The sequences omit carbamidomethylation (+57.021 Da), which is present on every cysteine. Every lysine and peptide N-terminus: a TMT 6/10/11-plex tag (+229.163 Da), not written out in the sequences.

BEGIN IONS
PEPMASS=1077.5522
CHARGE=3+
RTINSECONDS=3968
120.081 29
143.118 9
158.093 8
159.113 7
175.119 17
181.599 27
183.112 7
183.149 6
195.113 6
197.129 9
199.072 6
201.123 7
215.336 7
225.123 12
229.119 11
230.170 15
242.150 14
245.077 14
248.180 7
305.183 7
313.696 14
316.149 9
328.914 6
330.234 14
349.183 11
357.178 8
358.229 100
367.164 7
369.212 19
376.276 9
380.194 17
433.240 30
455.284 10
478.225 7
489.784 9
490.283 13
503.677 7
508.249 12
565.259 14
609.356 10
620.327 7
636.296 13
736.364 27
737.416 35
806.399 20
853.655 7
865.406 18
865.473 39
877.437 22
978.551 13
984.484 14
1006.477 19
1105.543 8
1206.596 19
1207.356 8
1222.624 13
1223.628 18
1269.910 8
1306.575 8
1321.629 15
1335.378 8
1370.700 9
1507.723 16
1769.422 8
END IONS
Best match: QPPGQQLDEFLQLSVDTVEAGLASESSR
Confidence: 99%
Mods: only the fixed ones | Molecular formula: C136[13C]4H225N36[15N]O50 | Mass error: +1.3 ppm | Explained intensity: 64% | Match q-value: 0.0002 | Protein's organism: Rattus norvegicus
Identified fragments: immonium F 120.081 | y_1-NH3 158.093 | y_1 175.119 | int. LS-H2O 183.112 | int. PP 195.113 | int. LS 201.123 | int. LD 229.119 | intact tag 230.170 | int. QL 242.150 | int. DE 245.077 | int. VDT 316.149 | a_1 330.234 | y_3 349.183 | int. QLD 357.178 | b_1 358.229 | int. PPGQ 380.194 | b_2 455.284 | y_4 478.225 | int. PPGQQ 508.249 | y_5 565.259 | b_4 609.356 | y_6 636.296 | b_5 737.416 | y_8 806.399 | b_6 865.473 | y_9 877.437 | b_7 978.551 | y_10 1006.477 | y_11 1105.543 | y_12 1206.596 | b_9 1222.624 | b_9 M+1 1223.628 | y_13 1321.629 | y_15 1507.723

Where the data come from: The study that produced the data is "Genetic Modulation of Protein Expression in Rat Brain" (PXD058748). Source organism: Rattus norvegicus. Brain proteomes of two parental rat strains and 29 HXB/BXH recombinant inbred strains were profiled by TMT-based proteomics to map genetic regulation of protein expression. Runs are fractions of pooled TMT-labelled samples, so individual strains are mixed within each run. Sample conditions: material: whole brain. Proteins were proteolysed with trypsin. MS instrument: Orbitrap Fusion | fragmentation: HCD.